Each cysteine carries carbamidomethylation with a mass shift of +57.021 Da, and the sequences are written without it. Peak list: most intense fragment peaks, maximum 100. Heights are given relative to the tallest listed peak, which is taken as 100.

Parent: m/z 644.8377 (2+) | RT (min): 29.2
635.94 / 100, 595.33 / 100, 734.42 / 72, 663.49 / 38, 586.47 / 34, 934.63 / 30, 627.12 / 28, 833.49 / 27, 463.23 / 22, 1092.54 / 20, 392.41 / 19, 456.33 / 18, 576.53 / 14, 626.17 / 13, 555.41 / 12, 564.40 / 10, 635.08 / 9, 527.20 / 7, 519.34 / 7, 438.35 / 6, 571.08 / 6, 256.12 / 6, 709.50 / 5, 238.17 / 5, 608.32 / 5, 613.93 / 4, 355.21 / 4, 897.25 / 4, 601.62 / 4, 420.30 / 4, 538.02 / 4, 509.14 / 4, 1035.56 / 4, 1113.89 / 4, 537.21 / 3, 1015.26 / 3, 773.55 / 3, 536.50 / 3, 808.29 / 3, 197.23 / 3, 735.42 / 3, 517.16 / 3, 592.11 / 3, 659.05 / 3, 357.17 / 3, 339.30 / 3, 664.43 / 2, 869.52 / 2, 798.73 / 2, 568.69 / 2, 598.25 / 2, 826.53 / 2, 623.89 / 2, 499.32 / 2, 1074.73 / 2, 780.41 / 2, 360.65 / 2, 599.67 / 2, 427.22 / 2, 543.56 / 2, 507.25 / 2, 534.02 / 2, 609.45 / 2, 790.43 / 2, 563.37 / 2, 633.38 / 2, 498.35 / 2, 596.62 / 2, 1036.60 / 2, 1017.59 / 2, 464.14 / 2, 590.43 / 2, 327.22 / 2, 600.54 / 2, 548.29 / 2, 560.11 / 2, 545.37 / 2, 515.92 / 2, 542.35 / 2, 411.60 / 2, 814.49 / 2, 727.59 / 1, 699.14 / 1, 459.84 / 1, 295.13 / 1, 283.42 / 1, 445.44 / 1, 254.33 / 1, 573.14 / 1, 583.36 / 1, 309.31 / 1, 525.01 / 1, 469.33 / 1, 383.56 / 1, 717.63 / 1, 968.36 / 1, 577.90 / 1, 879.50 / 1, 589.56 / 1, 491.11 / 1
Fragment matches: [(197.23, "b2"), (355.21, "b4"), (392.41, "y3"), (438.35, "b5-H2O"), (456.33, "b5"), (463.23, "y4"), (464.14, "y4+i"), (555.41, "b6"), (576.53, "y5"), (586.47, "y12-H2O^2"), (595.33, "y12^2"), (608.32, "b7-H2O"), (609.45, "b7-H2O+i"), (626.17, "b7"), (635.94, "prec-H2O^2"), (663.49, "y6"), (664.43, "y6+i"), (734.42, "y7"), (735.42, "y7+i"), (826.53, "b9"), (833.49, "y8"), (934.63, "y9"), (1035.56, "y10"), (1036.60, "y10+i"), (1074.73, "y11-H2O"), (1092.54, "y11")]
Call: VPGTTVASLAGCR, confident
Molecular formula: C53H93N17O18S
Calculated monoisotopic mass: 1287.6605 Da
Error: +0.3 ppm
Matched intensity: 72%
Bond coverage: 10 of 12
Order taken from the database: G11-R13

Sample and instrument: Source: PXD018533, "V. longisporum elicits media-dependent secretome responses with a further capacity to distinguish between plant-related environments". Species of origin: Verticillium longisporum. The study compares the secreted proteins (exoproteome) of the vascular plant pathogen Verticillium longisporum grown in different media, including non-plant media, pectin-rich simulated xylem medium and xylem sap extracted from Brassica napus. Pre-grown mycelium was shifted into each medium for four days, and supernatant proteins were analysed by gel-based label-free LC-MS/MS. Experimental condition: strain: Vl43; material: culture supernatant (exoproteome); medium: simulated xylem medium; time: 4 days in test medium after 4 days pre-culture. Proteins were digested with trypsin. Instrument used: LTQ Orbitrap Velos. Fragmentation used: CID. Fragment masses are of low resolution, good to about 0.5 m/z.